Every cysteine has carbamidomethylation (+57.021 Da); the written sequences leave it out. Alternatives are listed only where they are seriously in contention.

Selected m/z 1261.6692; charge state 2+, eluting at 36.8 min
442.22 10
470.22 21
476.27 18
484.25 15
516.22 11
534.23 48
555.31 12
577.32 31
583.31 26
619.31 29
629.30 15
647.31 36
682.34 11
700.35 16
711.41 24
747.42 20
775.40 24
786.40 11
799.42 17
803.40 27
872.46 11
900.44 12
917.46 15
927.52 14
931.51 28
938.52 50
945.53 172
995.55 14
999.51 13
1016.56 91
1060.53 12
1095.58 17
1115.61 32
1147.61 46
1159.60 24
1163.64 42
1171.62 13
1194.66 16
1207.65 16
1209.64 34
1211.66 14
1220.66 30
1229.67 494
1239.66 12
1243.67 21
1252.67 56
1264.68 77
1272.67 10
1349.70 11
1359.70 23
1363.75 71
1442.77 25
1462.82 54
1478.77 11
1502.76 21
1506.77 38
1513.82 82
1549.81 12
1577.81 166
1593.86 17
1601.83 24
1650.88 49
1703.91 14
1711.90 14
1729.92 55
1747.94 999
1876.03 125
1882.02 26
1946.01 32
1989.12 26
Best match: VETGM(+15.99)IKPGMVVTFAPTGLTTEVK
How sure: 99%
Molecular formula: C112H188N26O35S2
Calculated monoisotopic mass: 2521.3172 Da
Mass error: +2.6 ppm
Explained intensity: 88%
Measured neutral mass: 2521.324 Da
Fragment ions:
ion	m/z
b5-CH4SO	470.22
y4	476.27
b5-H2O	516.22
b5	534.23
y5	577.32
b6-CH4SO	583.31
b6-H2O	629.30
b6	647.31
b7-CH4SO	711.41
y7	747.42
b7	775.40
b8	872.46
y9-H2O	927.52
y18++	938.52
y9	945.53
y10	1016.56
b10	1060.53
b11-CH4SO	1095.58
y22-CH4SO++	1115.61
y22++	1147.61
b11	1159.60
y11	1163.64
b12-CH4SO	1194.66
p-CH4SO++	1229.67
p-H2O++	1252.67
y12	1264.68
b13	1359.70
y13	1363.75
b14-CH4SO	1442.77
y14	1462.82
a14	1478.77
b14	1506.77
b15-CH4SO	1513.82
a15	1549.81
b15	1577.81
y15	1593.86
y16	1650.88
y17-H2O	1729.92
y17	1747.94
y18	1876.03
b19-CH4SO	1882.02
b19	1946.01
y19	1989.12

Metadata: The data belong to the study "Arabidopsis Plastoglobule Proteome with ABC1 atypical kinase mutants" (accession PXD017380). Taxonomy: Arabidopsis thaliana. The sample: strain: Col-0; time: 2.5 weeks growth; medium: soil, 16 hour photoperiod. Digestion was done with trypsin. Spectra were acquired on Q Exactive.